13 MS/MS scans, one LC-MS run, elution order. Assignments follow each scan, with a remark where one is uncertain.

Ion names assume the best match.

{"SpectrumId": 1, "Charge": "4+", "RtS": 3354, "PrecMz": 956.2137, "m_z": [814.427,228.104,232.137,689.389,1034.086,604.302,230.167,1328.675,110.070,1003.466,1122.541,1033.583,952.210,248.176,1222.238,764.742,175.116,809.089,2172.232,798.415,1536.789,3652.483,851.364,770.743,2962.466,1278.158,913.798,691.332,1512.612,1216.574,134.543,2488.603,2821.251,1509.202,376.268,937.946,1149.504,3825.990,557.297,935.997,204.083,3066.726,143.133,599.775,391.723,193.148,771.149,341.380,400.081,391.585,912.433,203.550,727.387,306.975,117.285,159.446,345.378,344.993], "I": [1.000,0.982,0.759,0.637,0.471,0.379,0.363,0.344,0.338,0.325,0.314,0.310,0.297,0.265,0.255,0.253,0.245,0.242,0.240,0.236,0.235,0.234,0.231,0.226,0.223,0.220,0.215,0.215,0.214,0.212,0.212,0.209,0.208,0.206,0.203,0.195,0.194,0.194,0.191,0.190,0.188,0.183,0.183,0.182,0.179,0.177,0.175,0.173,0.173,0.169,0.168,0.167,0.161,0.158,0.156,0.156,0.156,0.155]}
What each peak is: {"y1 +R": 175.116, "y2 +G": 232.137, "y5 +VPE": 557.297, "y8 +GSL": 814.427, "y14 2+": 727.387, "y16 2+ +AA": 798.415, "y18 2+ +LK[+229.1629]": 1033.583, "y18 3+": 689.389, "y20 3+ +ED": 770.743, "y21 3+ +D": 809.089, "b4": 604.302, "b5 +S": 691.332, "b6 +C[+57.0215]": 851.364, "b12": 1512.612, "b24 3+": 1003.466, "b31 3+": 1216.574, "y9-NH3": 912.433, "cleaved tag": 230.167, "y18 2+ M+1": 1034.086}
Ranking:
* [+229.1629]-GSTESC[+57.0215]NTTTEDEDLK[+229.1629]AAPLRTGN[+0.9840]GSLVPEGR, 0.90

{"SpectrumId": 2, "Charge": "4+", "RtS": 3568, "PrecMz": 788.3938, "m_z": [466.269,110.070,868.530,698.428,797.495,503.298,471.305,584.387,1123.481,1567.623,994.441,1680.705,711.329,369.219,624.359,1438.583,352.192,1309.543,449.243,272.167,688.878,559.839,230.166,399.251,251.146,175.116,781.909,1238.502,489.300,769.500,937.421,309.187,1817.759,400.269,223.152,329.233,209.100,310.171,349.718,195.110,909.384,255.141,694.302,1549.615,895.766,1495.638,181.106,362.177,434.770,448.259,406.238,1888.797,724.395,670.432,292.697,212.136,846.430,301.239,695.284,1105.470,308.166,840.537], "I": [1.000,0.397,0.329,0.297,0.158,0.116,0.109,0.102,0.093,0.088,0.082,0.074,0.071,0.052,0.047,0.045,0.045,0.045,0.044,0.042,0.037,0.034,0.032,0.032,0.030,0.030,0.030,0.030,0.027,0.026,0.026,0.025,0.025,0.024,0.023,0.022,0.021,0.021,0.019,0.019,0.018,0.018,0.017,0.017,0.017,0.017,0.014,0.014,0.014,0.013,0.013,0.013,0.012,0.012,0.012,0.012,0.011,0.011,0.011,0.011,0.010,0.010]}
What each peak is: {"y1 +R": 175.116, "y2 +P": 272.167, "y3 +P": 369.219, "y4 +P": 466.269, "b1 +[+229.1629]-V": 329.233, "b2 +A": 400.269, "b3 +A": 471.305, "b4 +I": 584.387, "b5 +N": 698.428, "b6 +V": 797.495, "b7 +A": 868.530, "b8 2+ +H": 503.298, "b9 2+ +L": 559.839, "b10 2+ +E": 624.359, "b11 2+ +E": 688.878, "b12 2+ +A": 724.395, "b13 2+ +D": 781.909, "b14 2+ +E": 846.430, "b24 3+": 895.766, "y2-NH3": 255.141, "y3-NH3": 352.192, "y4-H2O": 448.259, "y4-NH3": 449.243, "a1": 301.239, "a5": 670.432, "a6": 769.500, "a7": 840.537, "int AH-CO": 181.106, "int PP": 195.110, "int AH": 209.100, "int HL-CO": 223.152, "int HL": 251.146, "int VAH": 308.166, "Imm-H": 110.070, "cleaved tag": 230.166}
Ranking:
* [+229.1629]-VAAINVAHLEEADEGPEPARN[+0.9840]GVDPPPR, 0.85

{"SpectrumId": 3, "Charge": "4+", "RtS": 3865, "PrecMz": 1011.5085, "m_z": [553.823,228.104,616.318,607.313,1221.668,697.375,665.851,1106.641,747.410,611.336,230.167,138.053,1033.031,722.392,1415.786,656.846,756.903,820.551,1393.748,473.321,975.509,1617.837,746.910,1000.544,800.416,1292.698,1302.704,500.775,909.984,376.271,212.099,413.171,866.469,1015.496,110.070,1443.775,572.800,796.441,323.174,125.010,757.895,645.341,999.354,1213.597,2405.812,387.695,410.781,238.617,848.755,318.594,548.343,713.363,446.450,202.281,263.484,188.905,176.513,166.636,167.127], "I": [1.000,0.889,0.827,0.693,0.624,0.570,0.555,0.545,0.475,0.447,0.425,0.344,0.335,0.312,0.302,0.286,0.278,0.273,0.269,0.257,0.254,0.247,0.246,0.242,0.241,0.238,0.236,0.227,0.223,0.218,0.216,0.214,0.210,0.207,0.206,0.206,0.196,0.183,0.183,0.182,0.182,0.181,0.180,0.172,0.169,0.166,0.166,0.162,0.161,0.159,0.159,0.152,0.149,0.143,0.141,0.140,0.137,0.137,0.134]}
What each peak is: {"y1 +K[+229.1629]": 376.271, "y3 +SK[+229.1629]": 820.551, "y3 2+": 410.781, "y6 +GND": 1106.641, "y6 2+": 553.823, "y7 +N[+0.9840]": 1221.668, "y7 2+": 611.336, "y8 +A": 1292.698, "y9 +T": 1393.748, "y9 2+": 697.375, "y10 2+ +V": 746.910, "y11 2+ +V": 796.441, "y19 2+": 1213.597, "b4": 645.341, "b4 2+": 323.174, "b5 2+ +E": 387.695, "b7 +LL": 1000.544, "b7 2+": 500.775, "b9 2+ +SG": 572.800, "b10 2+ +S": 616.318, "b11 2+ +V": 665.851, "b12 +L": 1443.775, "b12 2+": 722.392, "b14 +SS": 1617.837, "b18 2+": 1015.496, "b10-H2O 2+": 607.313, "b11-H2O 2+": 656.846, "b13-H2O 2+": 756.903, "b14-H2O 2+": 800.416, "a12": 1415.786, "int PN": 212.099, "int PNSN": 413.171, "cleaved tag": 230.167}
Ranking:
* [+229.1629]-RGSDELLSGSVLSSPNSNM[+15.9949]SGMVVTAN[+0.9840]GNDSK[+229.1629]K[+229.1629], 0.50
* [+229.1629]-RGSDELLSGSVLSSPNSNMSGM[+15.9949]VVTAN[+0.9840]GNDSK[+229.1629]K[+229.1629], 0.40

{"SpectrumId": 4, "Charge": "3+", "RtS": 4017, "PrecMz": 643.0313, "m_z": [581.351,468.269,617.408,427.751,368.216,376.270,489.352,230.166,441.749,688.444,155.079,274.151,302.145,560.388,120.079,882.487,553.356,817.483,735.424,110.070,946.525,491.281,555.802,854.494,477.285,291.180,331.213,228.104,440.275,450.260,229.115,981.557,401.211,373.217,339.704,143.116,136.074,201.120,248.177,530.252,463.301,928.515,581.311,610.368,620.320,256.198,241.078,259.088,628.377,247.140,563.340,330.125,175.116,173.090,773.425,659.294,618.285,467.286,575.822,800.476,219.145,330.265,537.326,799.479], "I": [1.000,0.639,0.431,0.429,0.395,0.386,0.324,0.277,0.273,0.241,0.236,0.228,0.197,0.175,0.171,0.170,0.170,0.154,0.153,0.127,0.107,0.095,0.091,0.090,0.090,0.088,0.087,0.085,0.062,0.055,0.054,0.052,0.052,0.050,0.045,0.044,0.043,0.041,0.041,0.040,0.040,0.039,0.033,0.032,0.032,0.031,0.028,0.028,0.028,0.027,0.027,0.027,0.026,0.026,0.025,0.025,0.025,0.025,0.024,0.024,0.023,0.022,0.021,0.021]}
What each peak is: {"y1 +K[+229.1629]": 376.270, "y2 +L": 489.352, "y3 +A": 560.388, "y4 +G": 617.408, "y5 +A": 688.444, "y6 +Q[+0.9840]": 817.483, "y7 +E": 946.525, "b1 +[+229.1629]-T": 331.213, "b2 +H": 468.269, "b3 +L": 581.351, "b3 2+": 291.180, "b4 2+ +P": 339.704, "b5 +G": 735.424, "b5 2+": 368.216, "b6 +F": 882.487, "b6 2+": 441.749, "b7 +V": 981.557, "b7 2+": 491.281, "b8 2+ +E": 555.802, "b9 2+ +Q[+0.9840]": 620.320, "y7-H2O": 928.515, "b2-H2O": 450.260, "b3-H2O": 563.340, "a2": 440.275, "a3": 553.356, "a6": 854.494, "int PG": 155.079, "int VE-CO": 201.120, "int FV-CO": 219.145, "int VE": 229.115, "int EQ[+0.9840]-H2O": 241.078, "int FV": 247.140, "int EQ[+0.9840]": 259.088, "int PGF": 302.145, "int EQ[+0.9840]A": 330.125, "int PGFV": 401.211, "int PGFVE": 530.252, "int PGFVEQ[+0.9840]": 659.294, "Imm-H": 110.070, "Imm-F": 120.079, "cleaved tag": 230.166}
Ranking:
* [+229.1629]-THLPGFVEQ[+0.9840]AGALK[+229.1629], 0.99

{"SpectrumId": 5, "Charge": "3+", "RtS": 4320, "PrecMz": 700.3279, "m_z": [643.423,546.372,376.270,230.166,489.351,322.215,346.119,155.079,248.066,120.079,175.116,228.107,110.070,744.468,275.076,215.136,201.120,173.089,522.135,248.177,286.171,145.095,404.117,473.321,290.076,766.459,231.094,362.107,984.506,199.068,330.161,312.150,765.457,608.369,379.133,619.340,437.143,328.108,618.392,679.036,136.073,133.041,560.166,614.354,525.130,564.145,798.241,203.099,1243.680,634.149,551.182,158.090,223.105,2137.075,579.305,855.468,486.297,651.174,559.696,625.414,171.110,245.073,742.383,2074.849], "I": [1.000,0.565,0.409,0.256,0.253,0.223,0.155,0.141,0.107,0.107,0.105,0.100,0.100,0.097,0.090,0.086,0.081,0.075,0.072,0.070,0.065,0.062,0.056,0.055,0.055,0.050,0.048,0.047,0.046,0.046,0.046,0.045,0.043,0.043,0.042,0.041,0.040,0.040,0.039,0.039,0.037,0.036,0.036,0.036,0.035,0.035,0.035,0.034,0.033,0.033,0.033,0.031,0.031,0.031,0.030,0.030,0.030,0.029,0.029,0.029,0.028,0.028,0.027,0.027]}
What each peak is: {"y1 +K[+229.1629]": 376.270, "y2 +L": 489.351, "y3 +G": 546.372, "y4 +P": 643.423, "y4 2+": 322.215, "y5 +T": 744.468, "b2 +SC[+57.0215]": 248.066, "b3 +N": 362.107, "b4 +C[+57.0215]": 522.135, "b5 +E": 651.174, "b6 +F": 798.241, "y4-H2O": 625.414, "b5-NH3": 634.149, "int PG": 155.079, "int GL": 171.110, "int VT": 201.120, "int TE-CO": 203.099, "int LT": 215.136, "int TE": 231.094, "int ED": 245.073, "int C[+57.0215]N": 275.076, "int C[+57.0215]E": 290.076, "int VTE-H2O": 312.150, "int TED-H2O": 328.108, "int VTE": 330.161, "int TED": 346.119, "int NC[+57.0215]E": 404.117, "int C[+57.0215]EF": 437.143, "int NC[+57.0215]EF": 551.182, "int C[+57.0215]NC[+57.0215]E": 564.145, "Imm-F": 120.079, "Imm-C(cam)": 133.041, "cleaved tag": 230.166}
Ranking:
* SC[+57.0215]NC[+57.0215]EFVTEDLTPGLK[+229.1629], 0.99

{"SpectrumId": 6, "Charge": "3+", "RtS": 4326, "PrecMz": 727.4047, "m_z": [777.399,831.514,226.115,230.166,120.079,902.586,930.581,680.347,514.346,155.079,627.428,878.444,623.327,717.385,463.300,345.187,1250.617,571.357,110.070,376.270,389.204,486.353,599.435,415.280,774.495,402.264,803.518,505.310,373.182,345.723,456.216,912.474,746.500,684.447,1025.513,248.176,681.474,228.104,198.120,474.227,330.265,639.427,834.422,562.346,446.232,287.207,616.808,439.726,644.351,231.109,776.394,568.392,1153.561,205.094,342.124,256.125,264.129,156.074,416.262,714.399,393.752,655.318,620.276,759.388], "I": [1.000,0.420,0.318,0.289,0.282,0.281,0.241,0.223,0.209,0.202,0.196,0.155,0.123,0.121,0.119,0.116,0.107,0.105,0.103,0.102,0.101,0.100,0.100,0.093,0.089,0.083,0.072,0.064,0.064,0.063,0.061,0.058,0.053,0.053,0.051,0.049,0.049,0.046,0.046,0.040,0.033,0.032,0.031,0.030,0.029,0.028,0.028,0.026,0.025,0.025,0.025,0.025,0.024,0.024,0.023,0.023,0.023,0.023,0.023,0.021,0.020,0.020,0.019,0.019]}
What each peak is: {"y1 +K[+229.1629]": 376.270, "y2 +S": 463.300, "y3 +C[+57.0215]": 623.327, "y4 +G": 680.347, "y5 +P": 777.399, "y5 2+": 389.204, "y6 +T": 878.444, "y6 2+": 439.726, "y7 +F": 1025.513, "y9 +GA": 1153.561, "y10 +P": 1250.617, "b2 +K[+229.1629]G": 415.280, "b3 +V": 514.346, "b4 +L": 627.428, "b5 +F": 774.495, "b6 +G": 831.514, "b6 2+": 416.262, "b7 +V": 930.581, "y5-H2O": 759.388, "y10-H2O 2+": 616.808, "b8-H2O 2+": 505.310, "a1": 330.265, "a3": 486.353, "a4": 599.435, "a5": 746.500, "a6": 803.518, "a7": 902.586, "int PG": 155.079, "int FG": 205.094, "int PGA": 226.115, "int TPG": 256.125, "int PGAF": 373.182, "int PGAFT": 474.227, "Imm-F": 120.079, "cleaved tag": 230.166}
Ranking:
* K[+229.1629]GVLFGVPGAFTPGC[+57.0215]SK[+229.1629], 0.98

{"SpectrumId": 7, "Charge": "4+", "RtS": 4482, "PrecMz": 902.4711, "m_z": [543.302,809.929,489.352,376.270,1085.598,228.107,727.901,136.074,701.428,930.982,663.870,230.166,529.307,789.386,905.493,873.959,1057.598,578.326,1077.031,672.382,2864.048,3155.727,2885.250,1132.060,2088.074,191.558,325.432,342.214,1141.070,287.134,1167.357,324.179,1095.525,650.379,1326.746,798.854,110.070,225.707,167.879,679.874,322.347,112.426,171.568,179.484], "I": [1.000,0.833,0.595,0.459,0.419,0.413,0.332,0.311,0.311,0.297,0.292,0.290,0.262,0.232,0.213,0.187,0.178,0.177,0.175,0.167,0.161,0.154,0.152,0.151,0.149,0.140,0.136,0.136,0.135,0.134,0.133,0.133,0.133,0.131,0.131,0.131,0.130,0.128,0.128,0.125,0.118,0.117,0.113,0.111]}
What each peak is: {"y1 +K[+229.1629]": 376.270, "y2 +I": 489.352, "y4 +PD": 701.428, "y9 2+": 679.874, "y11 2+ +PY": 809.929, "y12 2+ +Q": 873.959, "y15 2+ +YQN[+0.9840]": 1077.031, "y16 2+ +Q": 1141.070, "b8": 1085.598, "b8 2+": 543.302, "b10 +IQ": 1326.746, "b10 2+": 663.870, "b11 2+ +Q": 727.901, "y4-H2O 2+": 342.214, "y16-H2O 2+": 1132.060, "a8": 1057.598, "Imm-Y": 136.074, "cleaved tag": 230.166}
Ranking:
* [+229.1629]-RVAEITGEIQQYQN[+0.9840]QPYC[+57.0215]LRVEPDIK[+229.1629], 0.45
* [+229.1629]-RVAEITGEIQQYQNQPYC[+57.0215]LRVEPDIK[+229.1629] with an M+1 precursor, 0.35
* [+229.1629]-RVAEITGEIQQYQ[+0.9840]NQPYC[+57.0215]LRVEPDIK[+229.1629], 0.05

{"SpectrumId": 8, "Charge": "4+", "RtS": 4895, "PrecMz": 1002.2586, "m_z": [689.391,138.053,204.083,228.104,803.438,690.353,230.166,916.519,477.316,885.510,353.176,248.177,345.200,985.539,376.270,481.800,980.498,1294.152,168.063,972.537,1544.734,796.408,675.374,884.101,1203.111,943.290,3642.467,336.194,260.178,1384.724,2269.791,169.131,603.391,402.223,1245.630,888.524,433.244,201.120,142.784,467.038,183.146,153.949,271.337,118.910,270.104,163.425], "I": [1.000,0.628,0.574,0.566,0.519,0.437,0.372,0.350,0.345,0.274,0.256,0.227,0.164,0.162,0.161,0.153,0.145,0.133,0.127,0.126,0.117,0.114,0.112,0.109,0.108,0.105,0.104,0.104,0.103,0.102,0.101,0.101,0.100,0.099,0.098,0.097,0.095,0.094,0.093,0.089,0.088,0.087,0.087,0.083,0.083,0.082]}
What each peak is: {"y1 +K[+229.1629]": 376.270, "y2 +T": 477.316, "y4 +PD": 689.391, "y4 2+": 345.200, "y6 +PV": 885.510, "y7 +S": 972.537, "y23 3+": 884.101, "b4": 690.353, "b5 +I": 803.438, "b6 +I": 916.519, "y4-H2O 2+": 336.194, "b7-H2O": 985.539, "a6": 888.524, "int SPPA": 353.176, "cleaved tag": 230.166}
Ranking:
* [+229.1629]-SPFEIISPPASPPEM[+15.9949]TGQRVPSAPGQESPVPDTK[+229.1629] with an M+1 precursor, 0.40
* [+229.1629]-SPFEIISPPASPPEMTGQRVPSAP[+15.9949]GQESPVPDTK[+229.1629] with an M+1 precursor, 0.15

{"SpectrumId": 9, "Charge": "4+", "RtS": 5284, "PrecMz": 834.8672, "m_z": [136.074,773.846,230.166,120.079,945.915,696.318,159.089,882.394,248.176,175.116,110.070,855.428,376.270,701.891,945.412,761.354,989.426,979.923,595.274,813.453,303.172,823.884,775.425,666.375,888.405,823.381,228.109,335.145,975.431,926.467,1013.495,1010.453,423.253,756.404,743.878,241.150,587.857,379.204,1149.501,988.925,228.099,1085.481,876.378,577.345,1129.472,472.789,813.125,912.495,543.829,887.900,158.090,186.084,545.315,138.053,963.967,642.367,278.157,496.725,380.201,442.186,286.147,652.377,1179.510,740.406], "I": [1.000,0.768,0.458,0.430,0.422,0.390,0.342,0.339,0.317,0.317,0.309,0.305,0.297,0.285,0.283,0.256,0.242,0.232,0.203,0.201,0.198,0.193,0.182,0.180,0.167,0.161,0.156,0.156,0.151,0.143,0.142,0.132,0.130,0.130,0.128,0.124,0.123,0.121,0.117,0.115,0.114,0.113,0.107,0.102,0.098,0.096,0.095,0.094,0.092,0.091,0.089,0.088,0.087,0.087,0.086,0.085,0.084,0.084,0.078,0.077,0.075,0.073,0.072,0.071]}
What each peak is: {"y1 +R": 175.116, "y2 +Q": 303.172, "y4 +YE": 595.274, "y5 +T": 696.318, "y6 +W": 882.394, "y7 +Q": 1010.453, "b4": 761.354, "b5 +D": 876.378, "b10 2+": 773.846, "b11 2+ +V": 823.381, "b12 2+ +E": 887.900, "b13 2+ +D": 945.412, "b14 2+ +S": 988.925, "y1-NH3": 158.090, "y2-NH3": 286.147, "y7-H2O 2+": 496.725, "b14-H2O 2+": 979.923, "int GQ": 186.084, "Imm-Y": 136.074, "Imm-W": 159.089, "cleaved tag": 230.166, "b11 2+ M+1": 823.884, "b12 2+ M+1": 888.405, "b13 2+ M+1": 945.915, "b14 2+ M+1": 989.426}
Ranking:
* [+229.1629]-ETWDDRWVNDVEDSYGQQWTYEQR with an M+2 precursor, 0.98

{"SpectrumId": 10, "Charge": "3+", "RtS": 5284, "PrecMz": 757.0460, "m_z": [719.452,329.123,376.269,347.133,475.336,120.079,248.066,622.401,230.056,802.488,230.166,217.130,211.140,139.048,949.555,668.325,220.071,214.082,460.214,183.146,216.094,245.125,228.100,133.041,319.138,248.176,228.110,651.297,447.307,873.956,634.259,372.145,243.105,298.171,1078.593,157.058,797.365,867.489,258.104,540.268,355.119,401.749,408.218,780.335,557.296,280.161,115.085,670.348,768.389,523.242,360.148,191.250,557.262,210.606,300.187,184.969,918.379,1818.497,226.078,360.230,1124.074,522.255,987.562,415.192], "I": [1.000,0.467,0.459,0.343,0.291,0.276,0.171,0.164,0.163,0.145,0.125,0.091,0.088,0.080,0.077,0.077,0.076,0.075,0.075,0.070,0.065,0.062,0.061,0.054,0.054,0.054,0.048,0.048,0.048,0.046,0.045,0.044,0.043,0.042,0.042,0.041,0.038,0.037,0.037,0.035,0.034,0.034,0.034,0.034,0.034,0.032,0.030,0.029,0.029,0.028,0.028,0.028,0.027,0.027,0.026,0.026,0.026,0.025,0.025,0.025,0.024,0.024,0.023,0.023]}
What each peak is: {"y1 +K[+229.1629]": 376.269, "y2 +V": 475.336, "y3 +F": 622.401, "y4 +P": 719.452, "y4 2+": 360.230, "b2 +C[+57.0215]S": 248.066, "b3 +V": 347.133, "b4 +L": 460.214, "b5 +P": 557.262, "b6 +L": 670.348, "y5-CH4SO": 802.488, "y6-CH4SO": 949.555, "y7-CH4SO": 1078.593, "b2-H2O": 230.056, "b3-H2O": 329.123, "a1": 133.041, "a2": 220.071, "a3": 319.138, "int LP-CO": 183.146, "int LP": 211.140, "int SQ": 216.094, "int PF-CO": 217.130, "int QN": 243.105, "int PF": 245.125, "int QE": 258.104, "int PLS-H2O": 280.161, "int PLS": 298.171, "int SVL": 300.187, "int NQE": 372.145, "int PLSQN": 540.268, "int PLSQNQ": 668.325, "Imm-F": 120.079, "cleaved tag": 230.166}
Ranking:
* C[+57.0215]SVLPLSQNQEFM[+15.9949]PFVK[+229.1629], 0.99

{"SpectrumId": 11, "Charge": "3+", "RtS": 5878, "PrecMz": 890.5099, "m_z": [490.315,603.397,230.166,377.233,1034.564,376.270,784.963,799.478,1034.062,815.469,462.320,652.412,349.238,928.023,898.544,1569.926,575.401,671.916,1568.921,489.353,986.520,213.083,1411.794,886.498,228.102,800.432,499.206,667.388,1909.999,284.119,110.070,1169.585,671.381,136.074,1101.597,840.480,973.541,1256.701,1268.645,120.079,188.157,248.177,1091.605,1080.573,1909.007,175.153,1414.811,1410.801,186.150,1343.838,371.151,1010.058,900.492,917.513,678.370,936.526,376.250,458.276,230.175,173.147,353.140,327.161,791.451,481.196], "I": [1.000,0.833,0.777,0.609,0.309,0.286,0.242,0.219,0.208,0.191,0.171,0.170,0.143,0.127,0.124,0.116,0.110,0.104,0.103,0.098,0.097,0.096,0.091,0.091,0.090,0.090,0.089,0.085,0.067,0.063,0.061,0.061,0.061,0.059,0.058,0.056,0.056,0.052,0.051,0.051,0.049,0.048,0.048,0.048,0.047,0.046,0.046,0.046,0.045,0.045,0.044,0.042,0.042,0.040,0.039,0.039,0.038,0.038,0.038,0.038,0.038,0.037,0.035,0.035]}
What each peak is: {"y1 +K[+229.1629]": 376.270, "y2 +L": 489.353, "y3 +Y": 652.412, "y4 +F": 799.478, "y5 +V": 898.544, "y7 2+ +SK[+229.1629]": 671.916, "y9 +PE": 1568.921, "y9 2+": 784.963, "y12 2+ +ASQ": 928.023, "y14 2+ +PN[+0.9840]": 1034.062, "b1 +[+229.1629]-F": 377.233, "b2 +L": 490.315, "b3 +I": 603.397, "b5 +PN[+0.9840]": 815.469, "b7 +AS": 973.541, "b8 +Q": 1101.597, "y10-NH3 2+": 840.480, "a1": 349.238, "a2": 462.320, "a3": 575.401, "int PN[+0.9840]": 213.083, "int PN[+0.9840]A": 284.119, "int PN[+0.9840]AS": 371.151, "int PN[+0.9840]ASQ": 499.206, "int PESK[+229.1629]": 671.381, "int PESK[+229.1629]VF": 917.513, "Imm-F": 120.079, "Imm-Y": 136.074, "cleaved tag": 230.166, "y14 2+ M+1": 1034.564, "y9 M+1": 1569.926}
Ranking:
* [+229.1629]-FLIPN[+0.9840]ASQPESK[+229.1629]VFYLK[+229.1629], 0.99

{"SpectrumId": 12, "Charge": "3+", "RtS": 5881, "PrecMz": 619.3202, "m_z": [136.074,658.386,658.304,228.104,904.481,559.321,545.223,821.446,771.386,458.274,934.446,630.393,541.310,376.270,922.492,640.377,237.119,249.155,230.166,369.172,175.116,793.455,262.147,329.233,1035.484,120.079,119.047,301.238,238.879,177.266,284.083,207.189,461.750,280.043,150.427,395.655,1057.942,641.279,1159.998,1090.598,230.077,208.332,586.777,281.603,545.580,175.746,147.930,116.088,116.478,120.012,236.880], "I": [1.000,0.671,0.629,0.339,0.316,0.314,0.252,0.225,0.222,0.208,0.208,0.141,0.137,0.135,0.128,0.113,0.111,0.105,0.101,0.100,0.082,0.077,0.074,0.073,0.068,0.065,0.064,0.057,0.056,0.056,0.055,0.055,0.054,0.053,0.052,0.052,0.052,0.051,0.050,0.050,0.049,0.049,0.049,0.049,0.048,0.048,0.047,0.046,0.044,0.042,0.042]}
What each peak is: {"y1 +R": 175.116, "y2 +S": 262.147, "y5 +D[-18.0106]GE": 545.223, "y6 +L": 658.304, "y7 +L": 771.386, "y8 +Y": 934.446, "y9 +T": 1035.484, "b1 +[+229.1629]-V": 329.233, "b2 +E": 458.274, "b3 +T": 559.321, "b4 +V": 658.386, "b5 +Y": 821.446, "b6 +T": 922.492, "y6-NH3": 641.279, "b3-H2O": 541.310, "b4-H2O": 640.377, "b6-H2O": 904.481, "a1": 301.238, "a4": 630.393, "a5": 793.455, "int D[-18.0106]GE": 284.083, "Imm-Y": 136.074, "cleaved tag": 230.166}
Ranking:
* [+229.1629]-VETVYTYLLD[-18.0106]GESR, 0.50
* [+229.1629]-VETVYTYLLDGE[-18.0106]SR, 0.25
* [+229.1629]-VETVYTYLLDGES[-18.0106]R, 0.05

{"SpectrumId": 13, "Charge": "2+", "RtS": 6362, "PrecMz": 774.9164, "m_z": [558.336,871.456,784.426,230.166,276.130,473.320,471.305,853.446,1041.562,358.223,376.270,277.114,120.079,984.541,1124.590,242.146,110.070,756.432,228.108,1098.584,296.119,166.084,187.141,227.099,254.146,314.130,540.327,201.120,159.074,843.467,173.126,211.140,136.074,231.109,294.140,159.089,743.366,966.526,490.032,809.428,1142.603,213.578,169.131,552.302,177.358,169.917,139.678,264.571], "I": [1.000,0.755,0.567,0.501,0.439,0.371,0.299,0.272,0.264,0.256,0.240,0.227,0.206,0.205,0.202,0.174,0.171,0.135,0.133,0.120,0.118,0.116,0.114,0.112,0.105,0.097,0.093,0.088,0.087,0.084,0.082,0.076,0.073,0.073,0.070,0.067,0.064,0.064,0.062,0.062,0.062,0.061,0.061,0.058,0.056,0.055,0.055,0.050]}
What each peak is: {"y1 +F": 166.084, "y2 +Q": 294.140, "b1 +[+229.1629]-Q": 358.223, "b2 +L": 471.305, "b3 +S": 558.336, "b5 +PE": 784.426, "b6 +S": 871.456, "b7 +L": 984.541, "b8 +G": 1041.562, "b9 +T": 1142.603, "y2-H2O": 276.130, "y2-NH3": 277.114, "b3-H2O": 540.327, "b6-H2O": 853.446, "b7-H2O": 966.526, "b9-H2O": 1124.590, "a5": 756.432, "a6": 843.467, "int GT": 159.074, "int LS-CO": 173.126, "int LS": 201.120, "int PE": 227.099, "int LQ": 242.146, "int SPE-H2O": 296.119, "int SPE": 314.130, "Imm-F": 120.079, "cleaved tag": 230.166}
Ranking:
* [+229.1629]-QLSPESLGTLQF, 0.99

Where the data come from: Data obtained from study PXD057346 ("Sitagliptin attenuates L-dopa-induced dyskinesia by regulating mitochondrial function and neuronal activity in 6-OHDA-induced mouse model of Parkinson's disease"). Species of origin: Mus musculus. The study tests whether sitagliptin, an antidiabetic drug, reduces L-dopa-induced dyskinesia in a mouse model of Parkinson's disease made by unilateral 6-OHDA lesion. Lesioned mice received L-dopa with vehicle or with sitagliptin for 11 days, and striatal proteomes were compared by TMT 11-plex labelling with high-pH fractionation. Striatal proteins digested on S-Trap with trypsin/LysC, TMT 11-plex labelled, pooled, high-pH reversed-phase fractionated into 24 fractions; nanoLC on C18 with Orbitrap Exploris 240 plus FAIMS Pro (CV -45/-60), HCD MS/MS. Enzyme used for proteolysis: trypsin. For these measurements the instrument was Orbitrap Exploris 240 and fragmentation was done by HCD.